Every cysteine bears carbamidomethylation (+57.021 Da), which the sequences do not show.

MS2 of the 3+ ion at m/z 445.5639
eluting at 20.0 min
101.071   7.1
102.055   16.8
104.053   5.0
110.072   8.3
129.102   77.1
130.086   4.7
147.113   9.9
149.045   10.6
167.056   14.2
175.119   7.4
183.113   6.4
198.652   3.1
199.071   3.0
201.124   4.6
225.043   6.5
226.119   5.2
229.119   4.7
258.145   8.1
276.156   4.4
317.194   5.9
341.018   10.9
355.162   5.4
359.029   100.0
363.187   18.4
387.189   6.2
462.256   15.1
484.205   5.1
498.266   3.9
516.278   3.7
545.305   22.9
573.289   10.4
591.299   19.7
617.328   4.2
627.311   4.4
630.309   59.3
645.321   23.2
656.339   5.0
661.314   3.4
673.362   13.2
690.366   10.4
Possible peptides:
1. KVGGSSEVEVSEK (confident)
Mods: none | Elemental formula: C55H95N15O23 | Monoisotopic mass: 1333.6725 Da | Precursor mass error: -2.0 ppm | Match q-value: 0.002 | Protein match: Heat shock protein HSP60, putative (A0A3Q0KC41) | Species: Schistosoma mansoni
Marked peaks:
101.071   7.1 <unassigned>
102.055   16.8 <imm. E>
104.053   5.0 <unassigned>
110.072   8.3 <unassigned>
129.102   77.1 <y1-H2O>
130.086   4.7 <y1-NH3>
147.113   9.9 <y1>
149.045   10.6 <unassigned>
167.056   14.2 <unassigned>
175.119   7.4 <unassigned>
183.113   6.4 <unassigned>
198.652   3.1 <unassigned>
199.071   3.0 <unassigned>
201.124   4.6 <unassigned>
225.043   6.5 <unassigned>
226.119   5.2 <unassigned>
229.119   4.7 <unassigned>
258.145   8.1 <y2-H2O>
276.156   4.4 <y2>
317.194   5.9 <unassigned>
341.018   10.9 <unassigned>
355.162   5.4 <unassigned>
359.029   100.0 <unassigned>
363.187   18.4 <y3>
387.189   6.2 <unassigned>
462.256   15.1 <y4>
484.205   5.1 <unassigned>
498.266   3.9 <b6-H2O>
516.278   3.7 <b6>
545.305   22.9 <unassigned>
573.289   10.4 <y5-H2O>
591.299   19.7 <y5>
617.328   4.2 <a7>
627.311   4.4 <b7-H2O>
630.309   59.3 <unassigned>
645.321   23.2 <b7>
656.339   5.0 <unassigned>
661.314   3.4 <unassigned>
673.362   13.2 <unassigned>
690.366   10.4 <y6>

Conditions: The sample derives from Schistosoma mansoni. The sample: material: esophageal fragment; time: adult, 45 days after mouse infection. The proteins were cleaved with trypsin.